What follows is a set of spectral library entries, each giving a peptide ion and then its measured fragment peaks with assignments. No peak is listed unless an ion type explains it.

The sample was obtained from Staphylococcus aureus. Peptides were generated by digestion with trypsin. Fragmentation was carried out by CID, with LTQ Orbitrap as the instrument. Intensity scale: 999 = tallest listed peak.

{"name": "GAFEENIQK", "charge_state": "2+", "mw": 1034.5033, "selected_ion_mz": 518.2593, "mz": [257.161,258.145,275.172,276.135,277.119,377.183,387.166,388.256,405.177,445.225,445.720,454.230,485.271,502.299,509.254,534.220,614.319,631.342,648.263,744.322,760.385,761.346,871.396,872.380,889.406,907.453], "ab": [21,34,75,79,56,27,17,28,108,44,51,999,11,125,258,47,21,316,26,58,334,56,19,113,226,93], "annotation": ["y2-H2O","y2-NH3","y2","b3","internal-FE","a4","b4-H2O","y3","b4","y7-H2O 2+","y7-NH3 2+","y7 2+","y4-NH3","y4","prec-H2O 2+","b5","y5-NH3","y5","b6","b7-NH3","y6","b7","b8-H2O","b8-NH3","b8","y7"]}
Confidence in the match: 99%